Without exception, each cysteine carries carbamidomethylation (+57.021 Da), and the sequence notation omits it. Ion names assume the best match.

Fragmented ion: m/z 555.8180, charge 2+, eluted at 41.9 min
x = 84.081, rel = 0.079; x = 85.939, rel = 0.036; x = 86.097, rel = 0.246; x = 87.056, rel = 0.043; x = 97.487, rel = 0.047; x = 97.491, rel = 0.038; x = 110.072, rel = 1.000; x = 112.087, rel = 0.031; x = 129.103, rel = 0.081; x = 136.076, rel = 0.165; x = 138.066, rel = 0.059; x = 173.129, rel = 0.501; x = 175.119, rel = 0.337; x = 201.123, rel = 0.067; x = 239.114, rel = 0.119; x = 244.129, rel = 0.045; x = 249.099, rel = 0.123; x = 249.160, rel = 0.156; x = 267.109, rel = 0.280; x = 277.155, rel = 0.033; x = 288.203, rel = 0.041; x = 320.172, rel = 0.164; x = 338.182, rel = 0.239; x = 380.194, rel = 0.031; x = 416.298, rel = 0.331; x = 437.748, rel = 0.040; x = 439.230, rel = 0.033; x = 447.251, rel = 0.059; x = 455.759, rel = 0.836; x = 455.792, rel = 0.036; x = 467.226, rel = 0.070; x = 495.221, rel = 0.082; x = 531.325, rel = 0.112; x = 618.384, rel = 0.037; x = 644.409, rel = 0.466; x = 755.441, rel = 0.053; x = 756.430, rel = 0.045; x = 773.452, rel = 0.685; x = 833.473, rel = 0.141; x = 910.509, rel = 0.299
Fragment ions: 84.081 is Imm-K-NH3 | 86.097 is Imm-L/I | 110.072 is Imm-H | 112.087 is Imm-R-NH3 | 173.129 is a2 | 175.119 is y1 | 201.123 is b2 | 239.114 is internal HE-CO | 244.129 is internal DK | 249.099 is internal HE-H2O | 267.109 is internal HE | 288.203 is y2 | 320.172 is b3-H2O | 338.182 is b3 | 380.194 is internal IHE | 416.298 is y3 | 439.230 is a4 | 455.759 is y7^2 | 467.226 is b4 | 495.221 is internal HEID | 531.325 is y4 | 644.409 is y5 | 755.441 is y6-H2O | 756.430 is y6-NH3 | 773.452 is y6 | 910.509 is y7
Best candidate: SIHEIDKIR
Confidence in the match: 99%
Lower-ranked matches: nothing close
Mods: none
Monoisotopic mass: 1109.6193 Da
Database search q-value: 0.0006
Measured neutral mass: 1109.621 Da
Order not fixed by the main ion series: S1-I2

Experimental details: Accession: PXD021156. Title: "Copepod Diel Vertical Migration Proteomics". Conditions of this sample: organism: Pleuromamma xiphias; material: whole body (single copepod); setting: open ocean, subtropical Atlantic, plankton tow. Cleavage enzyme: trypsin. Spectra were acquired by HCD fragmentation; the instrument was Q Exactive.